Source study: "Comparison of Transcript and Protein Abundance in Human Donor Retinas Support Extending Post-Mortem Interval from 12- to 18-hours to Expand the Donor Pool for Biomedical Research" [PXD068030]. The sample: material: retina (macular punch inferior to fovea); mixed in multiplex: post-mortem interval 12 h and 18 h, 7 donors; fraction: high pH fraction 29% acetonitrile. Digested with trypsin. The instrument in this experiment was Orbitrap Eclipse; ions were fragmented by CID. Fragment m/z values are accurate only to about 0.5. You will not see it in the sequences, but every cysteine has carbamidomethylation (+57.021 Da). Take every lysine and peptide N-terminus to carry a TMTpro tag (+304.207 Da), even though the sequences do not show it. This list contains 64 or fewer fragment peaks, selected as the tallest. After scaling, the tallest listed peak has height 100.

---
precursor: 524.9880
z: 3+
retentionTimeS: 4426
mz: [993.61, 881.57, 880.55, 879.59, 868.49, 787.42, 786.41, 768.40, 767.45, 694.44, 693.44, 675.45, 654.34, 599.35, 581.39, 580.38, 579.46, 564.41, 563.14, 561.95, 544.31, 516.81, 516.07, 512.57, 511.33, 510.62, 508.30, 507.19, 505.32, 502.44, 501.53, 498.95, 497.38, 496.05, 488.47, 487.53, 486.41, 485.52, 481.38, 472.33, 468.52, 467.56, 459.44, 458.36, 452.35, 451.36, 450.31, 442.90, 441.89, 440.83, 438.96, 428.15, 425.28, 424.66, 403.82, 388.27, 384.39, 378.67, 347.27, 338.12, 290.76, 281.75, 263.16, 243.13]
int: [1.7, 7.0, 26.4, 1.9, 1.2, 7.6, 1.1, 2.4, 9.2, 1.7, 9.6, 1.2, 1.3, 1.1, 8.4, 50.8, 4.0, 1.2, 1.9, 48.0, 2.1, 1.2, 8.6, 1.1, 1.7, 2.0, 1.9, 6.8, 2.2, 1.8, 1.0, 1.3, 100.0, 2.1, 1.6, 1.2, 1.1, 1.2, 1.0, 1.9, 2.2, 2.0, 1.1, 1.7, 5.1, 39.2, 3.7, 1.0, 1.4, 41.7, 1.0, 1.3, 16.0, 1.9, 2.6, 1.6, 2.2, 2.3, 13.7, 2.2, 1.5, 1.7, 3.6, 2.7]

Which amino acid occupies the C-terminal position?
Lysine [K].

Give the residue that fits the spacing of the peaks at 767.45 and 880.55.
The two peaks differ by 113.10; this matches leucine or isoleucine (L/I), residue mass 113.08.

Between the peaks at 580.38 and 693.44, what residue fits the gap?
Observed difference: 113.06. Matching residue: leucine or isoleucine (L/I). Residue mass: 113.08.

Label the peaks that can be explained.
mz,ion
451.36,y1
580.38,y2
693.44,y3
347.27,y3(2+)
403.82,y4(2+)
767.45,b4
384.39,b4(2+)
880.55,b5
440.83,b5(2+)
497.38,b6(2+)
561.95,b7(2+)
544.31,y7-H2O(2+)
452.35,y1 isotope
581.39,y2 isotope
694.44,y3 isotope
768.40,b4 isotope
881.57,b5 isotope

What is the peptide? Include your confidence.
YADLLLEK [firm, 99%]

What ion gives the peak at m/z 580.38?
m/z 580.38 represents y2, namely the last 2 residues (EK), charge 1+.

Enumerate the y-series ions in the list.
y1, y2, y3 and y4.